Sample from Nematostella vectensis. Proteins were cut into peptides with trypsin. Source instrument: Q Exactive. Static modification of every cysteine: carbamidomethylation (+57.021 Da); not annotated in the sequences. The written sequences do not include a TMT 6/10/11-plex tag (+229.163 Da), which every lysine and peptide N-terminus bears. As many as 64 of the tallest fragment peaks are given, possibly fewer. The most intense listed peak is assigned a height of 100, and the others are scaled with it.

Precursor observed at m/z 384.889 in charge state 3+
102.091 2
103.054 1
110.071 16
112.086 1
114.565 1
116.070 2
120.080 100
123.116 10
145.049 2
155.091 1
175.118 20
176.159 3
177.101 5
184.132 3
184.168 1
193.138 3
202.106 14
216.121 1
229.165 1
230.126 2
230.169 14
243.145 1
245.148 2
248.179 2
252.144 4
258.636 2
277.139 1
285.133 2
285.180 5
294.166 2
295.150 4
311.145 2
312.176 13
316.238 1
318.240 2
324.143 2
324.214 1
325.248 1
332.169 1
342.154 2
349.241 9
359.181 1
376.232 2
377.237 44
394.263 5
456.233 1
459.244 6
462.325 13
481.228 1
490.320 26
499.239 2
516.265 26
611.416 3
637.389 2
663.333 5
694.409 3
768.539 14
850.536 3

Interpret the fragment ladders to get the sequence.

The 3+ precursor at m/z 384.889 corresponds to a neutral mass of 1151.645 Da.

y ladder, read from the C-terminal end, beginning with water plus a proton (19.018):
y1 175.118: +156.100 = R
y2 312.176: +137.058 = H
y3 459.244: +147.068 = F
y4 516.265: +57.021 = G
y5 663.333: +147.068 = F
The gap from the last y ion to the whole peptide (MH+) is 489.32, which corresponds to perhaps F + L/I, after taking off the terminal +229.16 (order unknown)

b ions, from the N-terminus, starting at a proton (1.007):
b1 377.237: +376.230 = F with the terminal +229.16
b2 490.320: +113.083 = L/I
b3 637.389: +147.069 = F
b4 694.409: +57.020 = G
Beyond the last b ion, up to the whole peptide (MH+, less water): 440.23 = a gap (residues unknown)

Spectrum assigned to FIFGFHR (calc. 1151.644 Da). The masses do not tell L from I, so that choice is not read from the ladders.

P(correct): 0.99
Fragment ions:
  110.071 imm H
  112.086 imm R-NH3
  120.080 imm F
  175.118 y1+
  230.126 y3++
  230.169 tag ion
  258.636 y4++
  285.133 internal FH
  294.166 y2-H2O+
  295.150 y2-NH3+
  312.176 y2+
  332.169 y5++
  342.154 internal GFH
  349.241 a1+
  377.237 b1+
  459.244 y3+
  462.325 a2+
  490.320 b2+
  499.239 y4-NH3+
  516.265 y4+
  637.389 b3+
  663.333 y5+
  694.409 b4+